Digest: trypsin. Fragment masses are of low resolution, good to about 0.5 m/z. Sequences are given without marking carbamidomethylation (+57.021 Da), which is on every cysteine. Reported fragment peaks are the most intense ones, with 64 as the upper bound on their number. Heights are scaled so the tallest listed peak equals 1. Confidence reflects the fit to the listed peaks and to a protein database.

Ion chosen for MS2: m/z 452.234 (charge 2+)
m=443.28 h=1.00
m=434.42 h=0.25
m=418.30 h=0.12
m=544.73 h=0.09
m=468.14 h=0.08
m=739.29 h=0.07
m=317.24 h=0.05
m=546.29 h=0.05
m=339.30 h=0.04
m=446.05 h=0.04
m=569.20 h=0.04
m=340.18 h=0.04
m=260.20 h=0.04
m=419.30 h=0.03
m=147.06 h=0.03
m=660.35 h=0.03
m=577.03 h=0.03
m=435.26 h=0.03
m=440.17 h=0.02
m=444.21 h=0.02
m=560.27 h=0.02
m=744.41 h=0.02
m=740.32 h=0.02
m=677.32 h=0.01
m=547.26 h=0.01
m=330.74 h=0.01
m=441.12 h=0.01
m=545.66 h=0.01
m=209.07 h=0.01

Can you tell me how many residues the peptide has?
Its length is 8 residues.

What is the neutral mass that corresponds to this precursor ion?
The value is 902.453 Da, the product of (m/z − 1.00728) and 2.

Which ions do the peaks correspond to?
- y1 +K, 147.06
- y2 +I, 260.20
- y3 +G, 317.24
- y4 +T, 418.30
- y5 +Q, 546.29
- y6++ +M, 339.30
- y6-NH3, 660.35
- b2-H2O, 209.07
- b4-H2O, 468.14
- b5-H2O, 569.20
- b7-H2O, 739.29
- prec-H2O++, 443.28
- y4 isotope, 419.30
- y5 isotope, 547.26

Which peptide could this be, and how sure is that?
EPMQTGIK
ID confidence: 0.90
Close rivals: QMAESPLK (confidence 0.05)